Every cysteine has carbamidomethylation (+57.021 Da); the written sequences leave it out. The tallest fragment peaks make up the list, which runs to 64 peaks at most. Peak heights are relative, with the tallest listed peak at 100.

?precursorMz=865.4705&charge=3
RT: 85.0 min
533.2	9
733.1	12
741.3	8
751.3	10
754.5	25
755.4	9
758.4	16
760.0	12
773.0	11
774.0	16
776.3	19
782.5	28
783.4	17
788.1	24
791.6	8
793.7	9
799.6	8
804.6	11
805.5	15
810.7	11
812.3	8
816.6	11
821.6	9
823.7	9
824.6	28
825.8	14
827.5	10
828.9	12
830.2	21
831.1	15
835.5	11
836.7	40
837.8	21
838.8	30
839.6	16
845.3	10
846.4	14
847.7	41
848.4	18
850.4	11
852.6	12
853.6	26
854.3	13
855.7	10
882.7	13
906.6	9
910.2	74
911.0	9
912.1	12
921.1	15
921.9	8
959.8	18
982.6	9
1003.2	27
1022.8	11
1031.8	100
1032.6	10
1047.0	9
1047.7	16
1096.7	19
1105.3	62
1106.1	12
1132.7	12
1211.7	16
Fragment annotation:
y7+	754.5
y9+	982.6
y11+	1211.7
y14++	788.1
y15++	836.7
y16++	910.2
y17++	959.8
y18++	1003.2
y19++	1031.8
y20++	1105.3
b5+	533.2
b8+	776.3
b17++	921.1
b21++	1132.7
b8-H2O+	758.4
y7+ iso1	755.4
Suggested sequence: AGEQFGSVFPHLITQDLPNLVAIK (confidence 90%)
PTMs: none | Molecular formula: C120H188N30O34 | Monoisotopic mass: 2593.3904 Da | Mass error: -0.3 ppm | Share of listed intensity explained: 41% | Backbone bonds with an ion: 11 of 23

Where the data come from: Protein cleavage by trypsin. Fragmentation was done with CID. The fragment scans are low resolution (about ±0.5 m/z).